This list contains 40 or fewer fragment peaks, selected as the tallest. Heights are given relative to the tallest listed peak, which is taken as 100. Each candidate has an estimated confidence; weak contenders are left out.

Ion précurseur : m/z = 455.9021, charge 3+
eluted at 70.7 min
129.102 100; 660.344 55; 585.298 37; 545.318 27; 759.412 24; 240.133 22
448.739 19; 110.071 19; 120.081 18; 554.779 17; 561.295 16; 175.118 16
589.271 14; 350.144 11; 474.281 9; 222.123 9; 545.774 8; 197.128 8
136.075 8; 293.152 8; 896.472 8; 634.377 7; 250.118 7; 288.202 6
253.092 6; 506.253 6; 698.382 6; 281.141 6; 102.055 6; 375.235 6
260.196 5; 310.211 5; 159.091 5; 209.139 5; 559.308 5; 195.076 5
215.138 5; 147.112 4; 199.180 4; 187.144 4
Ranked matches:
  EKPDHVDAWLR | 99%
Mods: none
Error: +0.6 ppm
Explained intensity: 50%
From protein: Peroxisomal targeting signal receptor (PEX5, P35056)
Protein positions: 342-352
Protein's organism: Saccharomyces cerevisiae
Measured neutral mass: 1364.684 Da
Peak identities: 102.055 (a1); 110.071 (immonium H); 159.091 (immonium W); 175.118 (y1); 240.133 (b2-H2O); 253.092 (int DH); 288.202 (y2); 350.144 (int PDH); 448.739 (y7(2+)); 474.281 (y3); 506.253 (y8(2+)); 545.318 (y4); 545.774 (y9-H2O(2+)); 554.779 (y9(2+)); 589.271 (b5-H2O); 660.344 (y5); 759.412 (y6); 896.472 (y7)

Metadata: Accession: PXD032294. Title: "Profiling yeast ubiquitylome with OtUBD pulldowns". Sample from Saccharomyces cerevisiae. The sample: material: whole cell lysate, affinity pulldown eluate; medium: YPD; time: mid-exponential phase. The digesting enzyme was trypsin. Acquired on Q Exactive.